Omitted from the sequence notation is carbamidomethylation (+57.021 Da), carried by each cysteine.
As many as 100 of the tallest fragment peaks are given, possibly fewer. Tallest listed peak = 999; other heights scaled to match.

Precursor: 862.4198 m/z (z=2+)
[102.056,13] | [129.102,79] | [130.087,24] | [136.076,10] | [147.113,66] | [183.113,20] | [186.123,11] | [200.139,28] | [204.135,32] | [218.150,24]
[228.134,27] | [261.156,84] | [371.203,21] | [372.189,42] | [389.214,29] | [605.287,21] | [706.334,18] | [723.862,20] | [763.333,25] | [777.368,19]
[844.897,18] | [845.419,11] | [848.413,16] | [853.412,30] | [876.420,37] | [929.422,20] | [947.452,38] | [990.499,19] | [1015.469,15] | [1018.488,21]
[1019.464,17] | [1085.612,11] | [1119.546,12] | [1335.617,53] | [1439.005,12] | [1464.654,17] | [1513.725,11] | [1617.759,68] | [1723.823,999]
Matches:
  GREQYELAATSEQGGK (0.99)
Modified residues: none | Molecular formula: C71H114N22O28 | Theoretical neutral mass: 1722.8173 Da | Matched intensity: 84% | Cleavages seen: 9 of 15 | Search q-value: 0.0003 | Protein match: Sodium/potassium-transporting ATPase subunit alpha (atp1a1a.1, Q9DGL6) | Order not fixed by the main ion series: G1-E6, S11-E12
Interpreted peaks: imm E (102.056), y1-H2O (129.102), y1-NH3 (130.087), imm Y (136.076), y1 (147.113), y2-H2O (186.123), y2 (204.135), y3 (261.156), y4-H2O (371.203), y4-NH3 (372.189), y4 (389.214), y6 (605.287), y7 (706.334), b6 (763.333), y8 (777.368), y9 (848.413), precursor-H2O^2 (853.412), b7 (876.420), b8 (947.452), a9 (990.499), b9 (1018.488), b10 (1119.546), b12 (1335.617), precursor (1723.823)

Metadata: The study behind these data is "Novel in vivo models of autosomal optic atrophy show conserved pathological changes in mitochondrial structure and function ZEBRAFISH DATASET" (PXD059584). The analysed material came from Danio rerio. The sample: material: larval heads. enzyme=trypsin. These spectra were measured on Q Exactive. Fragment peaks have been charge-reduced to 1+ wherever their charge could be determined.